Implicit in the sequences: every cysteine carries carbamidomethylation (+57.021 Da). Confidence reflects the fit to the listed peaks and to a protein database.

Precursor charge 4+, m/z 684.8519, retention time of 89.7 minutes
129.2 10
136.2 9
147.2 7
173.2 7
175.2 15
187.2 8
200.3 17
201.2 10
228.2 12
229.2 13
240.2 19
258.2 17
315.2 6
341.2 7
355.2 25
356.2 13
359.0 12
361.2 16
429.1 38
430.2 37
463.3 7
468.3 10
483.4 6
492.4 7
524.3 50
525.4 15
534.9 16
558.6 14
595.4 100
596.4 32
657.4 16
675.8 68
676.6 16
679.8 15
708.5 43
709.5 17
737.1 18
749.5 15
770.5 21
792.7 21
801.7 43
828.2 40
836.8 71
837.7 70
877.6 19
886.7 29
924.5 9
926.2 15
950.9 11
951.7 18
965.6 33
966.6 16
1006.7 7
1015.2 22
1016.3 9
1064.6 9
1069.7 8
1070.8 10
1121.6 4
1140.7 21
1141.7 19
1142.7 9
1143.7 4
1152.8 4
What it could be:
* [Acetyl]-LHLDEVKPEGVVNEAVEQIAYADR, probability 40%
Fragment assignments:
y5+ 595.4
b15++ 836.8
y4+ 524.3
b14++ 801.7
y6+ 708.5
b15-H2O++ 828.2
y8+ 965.6
y5+ isotope 596.4
b16++ 886.7
b18++ 1015.2
b14-H2O++ 792.7
b7+ or b16-H2O++ 877.6
b13++ 737.1
y6+ isotope 709.5
y8+ isotope 966.6
y3+ 361.2
b14+++ 534.9
y1+ 175.2
y4+ isotope 525.4
b6+ 749.5
b15+++ 558.6
y9+ 1064.6
immonium Y 136.2
b2++ 147.2
y8++ 483.4

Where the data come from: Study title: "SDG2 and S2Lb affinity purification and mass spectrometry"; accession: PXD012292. Derived from Arabidopsis thaliana. Sample conditions: material: seedlings; time: 10 days old. The protease here was trypsin. Which instrument? Orbitrap Fusion. Fragment tolerance: 0.5 m/z.